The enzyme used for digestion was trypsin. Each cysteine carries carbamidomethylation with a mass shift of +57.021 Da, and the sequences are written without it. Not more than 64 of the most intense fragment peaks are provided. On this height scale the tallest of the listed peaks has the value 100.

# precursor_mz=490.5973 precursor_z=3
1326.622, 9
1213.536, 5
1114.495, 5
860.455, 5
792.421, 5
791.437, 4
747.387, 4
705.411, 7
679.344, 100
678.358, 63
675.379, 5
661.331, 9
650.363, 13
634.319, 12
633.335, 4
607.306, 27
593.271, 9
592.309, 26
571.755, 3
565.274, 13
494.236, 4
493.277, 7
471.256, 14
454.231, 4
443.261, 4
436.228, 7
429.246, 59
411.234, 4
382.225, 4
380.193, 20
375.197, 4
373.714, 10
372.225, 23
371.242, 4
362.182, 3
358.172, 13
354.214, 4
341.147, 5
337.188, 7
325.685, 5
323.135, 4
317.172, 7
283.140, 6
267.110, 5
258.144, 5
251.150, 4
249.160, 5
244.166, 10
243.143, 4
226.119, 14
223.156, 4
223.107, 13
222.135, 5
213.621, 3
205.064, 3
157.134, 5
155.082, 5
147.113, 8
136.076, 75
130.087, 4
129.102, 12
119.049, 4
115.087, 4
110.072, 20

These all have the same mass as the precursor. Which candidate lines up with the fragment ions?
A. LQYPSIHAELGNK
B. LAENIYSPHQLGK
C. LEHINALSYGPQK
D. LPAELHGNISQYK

C

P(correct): 99%
What each peak is:
679.344: y6
136.076: immonium Y
678.358: b6
429.246: y4
592.309: y5
372.225: y3
380.193: b3
110.072: immonium H
226.119: PQ internal
650.363: a6
129.102: y1-H2O
661.331: b6-NH3
147.113: y1
493.277: b4
436.228: HINA internal
283.140: GPQ internal
258.144: y2-NH3
267.110: EH internal
792.421: y7
155.082: GP internal
791.437: b7
251.150: HI internal
494.236: EHIN internal
223.156: HI-CO internal
130.087: y1-NH3
354.214: y3-H2O
411.234: y4-H2O
362.182: b3-H2O